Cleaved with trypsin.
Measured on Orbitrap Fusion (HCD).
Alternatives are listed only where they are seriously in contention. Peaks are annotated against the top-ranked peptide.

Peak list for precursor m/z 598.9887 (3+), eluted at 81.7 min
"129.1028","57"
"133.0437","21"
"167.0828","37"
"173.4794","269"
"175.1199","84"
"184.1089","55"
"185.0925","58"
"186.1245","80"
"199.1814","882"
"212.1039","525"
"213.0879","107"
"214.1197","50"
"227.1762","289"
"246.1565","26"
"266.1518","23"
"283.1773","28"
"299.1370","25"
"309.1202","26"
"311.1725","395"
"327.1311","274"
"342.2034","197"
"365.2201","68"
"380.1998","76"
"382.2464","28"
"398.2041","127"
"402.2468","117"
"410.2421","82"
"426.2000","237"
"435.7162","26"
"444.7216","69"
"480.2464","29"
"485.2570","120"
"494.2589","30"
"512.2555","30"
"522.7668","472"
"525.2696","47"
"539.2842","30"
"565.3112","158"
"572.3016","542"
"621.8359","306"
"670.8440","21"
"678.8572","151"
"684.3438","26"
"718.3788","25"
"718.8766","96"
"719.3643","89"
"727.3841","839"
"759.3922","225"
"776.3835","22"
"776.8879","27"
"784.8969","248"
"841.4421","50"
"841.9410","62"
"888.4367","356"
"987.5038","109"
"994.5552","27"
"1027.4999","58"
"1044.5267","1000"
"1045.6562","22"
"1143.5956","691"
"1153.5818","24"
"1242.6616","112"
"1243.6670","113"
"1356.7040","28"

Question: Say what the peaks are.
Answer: 175.1199 = y1 | 184.1089 = internal-PN-28 | 185.0925 = internal-DP-28 | 186.1245 = internal-NV-28 | 199.1814 = a2 | 212.1039 = internal-PN | 213.0879 = internal-DP | 214.1197 = internal-NV | 227.1762 = b2 | 246.1565 = y2 | 311.1725 = internal-PNV | 327.1311 = internal-DPN | 342.2034 = b3 | 380.1998 = y6^2 | 402.2468 = y4 | 410.2421 = internal-PNVV | 426.2000 = internal-DPNV | 435.7162 = y7-18^2 | 444.7216 = y7^2 | 485.2570 = y13^3 | 494.2589 = y8^2 | 522.7668 = y9^2 | 565.3112 = y5 | 572.3016 = y10^2 | 621.8359 = y11^2 | 678.8572 = y12^2 | 718.3788 = y13-18^2 | 718.8766 = y13-17^2 | 727.3841 = y13^2 | 759.3922 = y6 | 776.3835 = y14-17^2 | 776.8879 = y14-17^2+i | 784.8969 = y14^2 | 841.4421 = y15^2 | 841.9410 = y15^2+i | 888.4367 = y7 | 987.5038 = y8 | 1027.4999 = y9-17 | 1044.5267 = y9 | 1143.5956 = y10 | 1242.6616 = y11 | 1243.6670 = y11+i | 1356.7040 = y12

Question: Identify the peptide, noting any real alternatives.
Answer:
* ILDPNVVGVEH(+57.02)YGVAR, 0.90